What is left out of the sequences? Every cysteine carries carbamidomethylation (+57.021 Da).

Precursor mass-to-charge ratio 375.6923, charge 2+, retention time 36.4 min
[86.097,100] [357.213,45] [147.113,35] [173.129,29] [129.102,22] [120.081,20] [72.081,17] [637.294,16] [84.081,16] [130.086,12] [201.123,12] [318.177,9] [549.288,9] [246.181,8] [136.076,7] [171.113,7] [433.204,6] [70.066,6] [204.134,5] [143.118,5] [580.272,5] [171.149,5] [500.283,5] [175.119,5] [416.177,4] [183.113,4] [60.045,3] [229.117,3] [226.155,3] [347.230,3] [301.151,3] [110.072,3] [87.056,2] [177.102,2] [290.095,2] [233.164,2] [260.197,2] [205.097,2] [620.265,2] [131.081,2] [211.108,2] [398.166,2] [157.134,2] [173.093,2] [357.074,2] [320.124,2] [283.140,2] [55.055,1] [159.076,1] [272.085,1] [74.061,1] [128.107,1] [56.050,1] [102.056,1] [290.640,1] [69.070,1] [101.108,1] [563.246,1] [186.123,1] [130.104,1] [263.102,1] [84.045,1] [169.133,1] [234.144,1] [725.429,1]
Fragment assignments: 147.113 y1, 204.134 y2, 580.272 y5, 290.640 y5^2, 637.294 y6, 171.113 b2, 318.177 b3, 433.204 b4, 129.102 y1-H2O, 130.086 y1-NH3, 186.123 y2-H2O, 301.151 y3-NH3, 416.177 y4-NH3, 563.246 y5-NH3, 620.265 y6-NH3, 143.118 a2, 177.102 int. GF-CO, 205.097 int. GF, 263.102 int. FD, 320.124 int. GFD, 84.081 imm(K-NH3), 86.097 imm(L/I), 87.056 imm(N), 101.108 imm(K), 120.081 imm(F)
Best match: LGFDNGK (confidence 0.99)
PTMs: none | Chemical formula: C33H51N9O11 | Calculated mass: 749.3708 Da | Error: -1.0 ppm | Matched intensity: 58% | Bonds covered: 6 of 6 | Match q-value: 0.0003 | From protein: Fibronectin type III domain protein (PBR_2610, D8DYW5) | Protein's organism: Segatella baroniae

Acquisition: Species of origin: Segatella baroniae B14. Recorded for this sample: strain: B14; material: cells; medium: M2-B. Proteins were cut into peptides with trypsin. Spectra were recorded on Q Exactive HF using HCD fragmentation.